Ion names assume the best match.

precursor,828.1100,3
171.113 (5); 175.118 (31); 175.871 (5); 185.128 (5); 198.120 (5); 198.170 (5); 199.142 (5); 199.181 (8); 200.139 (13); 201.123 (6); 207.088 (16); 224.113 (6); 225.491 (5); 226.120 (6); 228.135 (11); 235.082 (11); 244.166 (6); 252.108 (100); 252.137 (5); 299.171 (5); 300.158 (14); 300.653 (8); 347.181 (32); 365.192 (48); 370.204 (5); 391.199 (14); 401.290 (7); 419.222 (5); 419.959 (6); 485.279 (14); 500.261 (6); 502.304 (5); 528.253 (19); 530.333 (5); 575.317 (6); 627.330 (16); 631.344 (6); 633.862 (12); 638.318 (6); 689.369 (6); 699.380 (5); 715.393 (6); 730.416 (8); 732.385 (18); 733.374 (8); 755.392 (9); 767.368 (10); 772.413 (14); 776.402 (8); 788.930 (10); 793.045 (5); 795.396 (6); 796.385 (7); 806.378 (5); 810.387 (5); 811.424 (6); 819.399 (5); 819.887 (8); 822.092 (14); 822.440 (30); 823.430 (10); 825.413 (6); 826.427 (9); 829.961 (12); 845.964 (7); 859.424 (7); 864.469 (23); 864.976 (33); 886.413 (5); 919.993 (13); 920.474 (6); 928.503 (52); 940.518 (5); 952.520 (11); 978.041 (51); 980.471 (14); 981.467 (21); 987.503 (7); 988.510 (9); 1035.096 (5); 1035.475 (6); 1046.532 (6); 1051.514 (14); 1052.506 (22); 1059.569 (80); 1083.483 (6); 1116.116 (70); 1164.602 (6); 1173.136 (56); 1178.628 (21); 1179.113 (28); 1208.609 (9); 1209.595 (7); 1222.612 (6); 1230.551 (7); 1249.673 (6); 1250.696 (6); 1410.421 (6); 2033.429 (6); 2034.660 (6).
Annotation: 175.118 = y1 | 185.128 = int(AI) | 200.139 = int(NI-CO) | 201.123 = int(TV) | 224.113 = a2 | 228.135 = int(NI) | 235.082 = b2-NH3 | 252.108 = b2 | 299.171 = int(VQA) | 347.181 = b3-H2O | 365.192 = b3 | 391.199 = int(NIY) | 401.290 = y3 | 485.279 = y8++ | 500.261 = a4 | 528.253 = b4 | 530.333 = y4 | 627.330 = b5 | 633.862 = y11++ | 699.380 = y6-NH3 | 715.393 = y12++ | 755.392 = b6 | 772.413 = y13++ | 822.092 = p-H2O+++ | 822.440 = p-NH3+++ | 826.427 = b7 | 864.469 = y15++ | 864.976 = y15++ isotope | 919.993 = y16-NH3++ | 928.503 = y16++ | 952.520 = y8-NH3 | 978.041 = y17++ | 1059.569 = y18++ | 1116.116 = y19++ | 1164.602 = y20-NH3++ | 1173.136 = y20++ | 1249.673 = y11-NH3
Assignment: HNIYVQAINYPTVPRGEELLR (confident, 99%)
Molecular formula: C112H176N32O32; Monoisotopic mass: 2481.3128 Da; Precursor mass error: -1.9 ppm; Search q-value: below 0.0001; Source protein: 5-aminolevulinate synthase, non-specific, mitochondrial (ALAS1, P13196); Species: Homo sapiens; Neutral mass: 2481.308 Da; Residues whose order the peaks leave open: P11-V13, P14-E17

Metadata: The biological source of the sample is Homo sapiens. The study asks which proteins interact with the previously uncharacterised protein CYYR1. HEK293 cells were transfected with GFP-CYYR1 or GFP alone, and lysates were purified on GFP-Trap resin and compared by label-free quantitative proteomics, with five biological replicates per condition. Sample conditions: strain: HEK293; material: cell lysate; extract: GFP-Trap affinity pull-down. Peptides were generated by digestion with trypsin. Fragmentation: HCD; instrument: Q Exactive HF-X.